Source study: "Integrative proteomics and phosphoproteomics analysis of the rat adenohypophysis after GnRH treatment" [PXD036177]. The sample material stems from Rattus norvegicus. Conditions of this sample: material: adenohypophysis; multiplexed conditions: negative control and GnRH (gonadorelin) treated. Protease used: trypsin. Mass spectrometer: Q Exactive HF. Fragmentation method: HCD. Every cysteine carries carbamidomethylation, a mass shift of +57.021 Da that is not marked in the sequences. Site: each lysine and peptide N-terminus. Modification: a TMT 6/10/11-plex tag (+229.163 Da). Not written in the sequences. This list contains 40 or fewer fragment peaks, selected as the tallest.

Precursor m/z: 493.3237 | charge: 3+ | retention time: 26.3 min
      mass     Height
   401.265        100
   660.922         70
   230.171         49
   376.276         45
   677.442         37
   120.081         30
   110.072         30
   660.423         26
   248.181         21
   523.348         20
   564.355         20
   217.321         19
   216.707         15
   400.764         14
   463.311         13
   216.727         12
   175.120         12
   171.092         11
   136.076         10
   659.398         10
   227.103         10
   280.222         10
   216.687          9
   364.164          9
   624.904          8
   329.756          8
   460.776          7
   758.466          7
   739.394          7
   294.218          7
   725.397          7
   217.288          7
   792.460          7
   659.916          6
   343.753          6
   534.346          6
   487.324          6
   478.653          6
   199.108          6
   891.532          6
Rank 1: KVDITSK
Reliability: secure
PTMs: only the fixed ones
Chemical formula: C58[13C]12H123N12[15N]3O18
Precursor error: +0.6 ppm
Explained intensity: 45%
Cleavages seen: 6 of 6
Protein's organism: Rattus norvegicus
Observed mass: 1476.949 Da
Stretches of unproven order: none
Peak identities:
  230.171 cleaved tag
  294.218 b1^2
  343.753 b2^2
  376.276 y1
  401.265 b3^2
  463.311 y2
  487.324 p-H2O^3
  564.355 y3
  660.423 y4-NH3
  677.442 y4
  792.460 y5
  891.532 y6